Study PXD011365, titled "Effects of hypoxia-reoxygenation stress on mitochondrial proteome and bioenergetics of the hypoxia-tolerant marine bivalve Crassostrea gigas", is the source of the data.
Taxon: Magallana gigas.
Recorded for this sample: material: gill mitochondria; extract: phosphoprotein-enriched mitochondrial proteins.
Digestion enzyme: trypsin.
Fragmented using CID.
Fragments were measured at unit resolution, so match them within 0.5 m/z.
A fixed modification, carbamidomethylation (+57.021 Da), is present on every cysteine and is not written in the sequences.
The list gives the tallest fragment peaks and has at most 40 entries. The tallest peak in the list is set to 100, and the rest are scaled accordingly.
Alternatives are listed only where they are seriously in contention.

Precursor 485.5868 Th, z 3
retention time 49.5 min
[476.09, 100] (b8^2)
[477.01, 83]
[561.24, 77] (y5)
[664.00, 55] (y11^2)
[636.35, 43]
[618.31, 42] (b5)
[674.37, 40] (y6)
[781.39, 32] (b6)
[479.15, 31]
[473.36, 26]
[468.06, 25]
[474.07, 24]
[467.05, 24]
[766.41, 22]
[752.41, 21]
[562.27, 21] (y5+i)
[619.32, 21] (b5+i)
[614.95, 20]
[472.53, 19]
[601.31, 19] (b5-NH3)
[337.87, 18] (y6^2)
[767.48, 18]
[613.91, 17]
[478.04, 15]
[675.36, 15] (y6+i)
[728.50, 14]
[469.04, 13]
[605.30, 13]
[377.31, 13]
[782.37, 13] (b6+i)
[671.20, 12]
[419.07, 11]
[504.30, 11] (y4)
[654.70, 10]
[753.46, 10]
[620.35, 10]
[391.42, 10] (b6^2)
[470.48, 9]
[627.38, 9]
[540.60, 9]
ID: KFENVYIGYGHK
ID confidence: confident
Modifications: none; Formula: C69H99N17O18; Calculated mass: 1453.7354 Da; Mass error: +2.2 ppm; Order taken from the database: F2-V5, Y9-K12